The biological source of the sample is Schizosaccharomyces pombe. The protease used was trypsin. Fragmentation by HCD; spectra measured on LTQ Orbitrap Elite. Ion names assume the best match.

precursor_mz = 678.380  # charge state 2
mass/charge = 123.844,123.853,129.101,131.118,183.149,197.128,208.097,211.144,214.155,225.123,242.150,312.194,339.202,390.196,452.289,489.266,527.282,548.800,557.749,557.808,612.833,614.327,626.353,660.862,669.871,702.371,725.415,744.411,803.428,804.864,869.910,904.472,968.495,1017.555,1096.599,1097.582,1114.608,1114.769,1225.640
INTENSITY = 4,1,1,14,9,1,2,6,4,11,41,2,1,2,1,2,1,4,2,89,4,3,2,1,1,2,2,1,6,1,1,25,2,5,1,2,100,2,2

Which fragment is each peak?
y1-H2O 129.101, internal-PI-CO 183.149, internal-PI 211.144, a2 214.155, b2-NH3 225.123, b2 242.150, internal-PIT 312.194, b3 339.202, y3 390.196, b4 452.289, y4 489.266, internal-PITTN 527.282, y10-H2O^2 548.800, y10^2 557.808, y11-H2O^2 612.833, internal-PITTNV 626.353, precursor-NH3^2 669.871, y6 702.371, y7 803.428, y8 904.472, y9 1017.555, y10-H2O 1096.599, y10-NH3 1097.582, y10 1114.608, y11-NH3 1225.640

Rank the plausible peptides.
* LQPITTNVVNEK [almost certain, 99%]